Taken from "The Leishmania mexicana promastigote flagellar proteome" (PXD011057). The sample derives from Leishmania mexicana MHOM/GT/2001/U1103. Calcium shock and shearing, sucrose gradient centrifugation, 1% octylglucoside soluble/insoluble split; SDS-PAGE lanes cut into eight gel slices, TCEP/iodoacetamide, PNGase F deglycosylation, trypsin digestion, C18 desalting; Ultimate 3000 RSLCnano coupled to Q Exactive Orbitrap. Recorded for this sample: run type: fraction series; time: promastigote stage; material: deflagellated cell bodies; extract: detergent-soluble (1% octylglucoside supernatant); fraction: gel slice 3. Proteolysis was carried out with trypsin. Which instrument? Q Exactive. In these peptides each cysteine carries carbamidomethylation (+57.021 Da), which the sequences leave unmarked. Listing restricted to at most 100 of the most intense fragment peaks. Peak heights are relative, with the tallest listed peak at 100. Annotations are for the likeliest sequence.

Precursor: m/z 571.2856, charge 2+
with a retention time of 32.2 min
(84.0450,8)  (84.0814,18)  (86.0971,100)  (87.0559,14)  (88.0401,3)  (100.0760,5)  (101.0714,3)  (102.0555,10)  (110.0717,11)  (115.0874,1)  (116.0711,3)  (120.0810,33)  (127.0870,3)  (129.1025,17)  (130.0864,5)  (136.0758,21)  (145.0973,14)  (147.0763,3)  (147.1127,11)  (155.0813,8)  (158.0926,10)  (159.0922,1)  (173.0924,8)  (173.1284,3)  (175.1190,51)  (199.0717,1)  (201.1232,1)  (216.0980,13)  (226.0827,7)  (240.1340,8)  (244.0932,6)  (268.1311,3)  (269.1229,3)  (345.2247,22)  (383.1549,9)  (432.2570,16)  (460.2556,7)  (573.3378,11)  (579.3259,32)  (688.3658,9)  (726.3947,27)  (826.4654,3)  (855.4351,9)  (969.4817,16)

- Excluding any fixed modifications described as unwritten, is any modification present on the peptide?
  No, none to report.

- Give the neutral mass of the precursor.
  Result 1140.557 Da; calc: (m/z − 1.00728) × 2.

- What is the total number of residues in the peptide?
  Peptide length = 10 residues.

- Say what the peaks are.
  175.1190 y(1)+ +R, 345.2247 y(3)+ +GI, 432.2570 y(4)+ +S, 579.3259 y(5)+ +F, 726.3947 y(6)+ +F, 855.4351 y(7)+ +E, 969.4817 y(8)+ +N, 173.0924 b(2)+ +AT, 158.0926 y(1)-NH3+, 155.0813 b(2)-H2O+, 269.1229 b(3)-H2O+, 145.0973 a(2)+, 216.0980 int(TN), 226.0827 int(NE-H2O), 244.0932 int(NE), 84.0450 E-H2O immonium, 86.0971 L/I immonium, 87.0559 N immonium, 102.0555 E immonium, 120.0810 F immonium

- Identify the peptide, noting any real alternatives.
  ATNEFFSGIR (near certain)

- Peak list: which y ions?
  y1, y3, y4, y5, y6, y7 and y8.

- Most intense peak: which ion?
  m/z 86.0971 is assigned as L/I immonium, that is, the immonium ion of leucine or isoleucine.

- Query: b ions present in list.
  b2.

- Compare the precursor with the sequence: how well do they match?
  Using the theoretical m/z of 571.2855, one obtains an error of +0.2 ppm.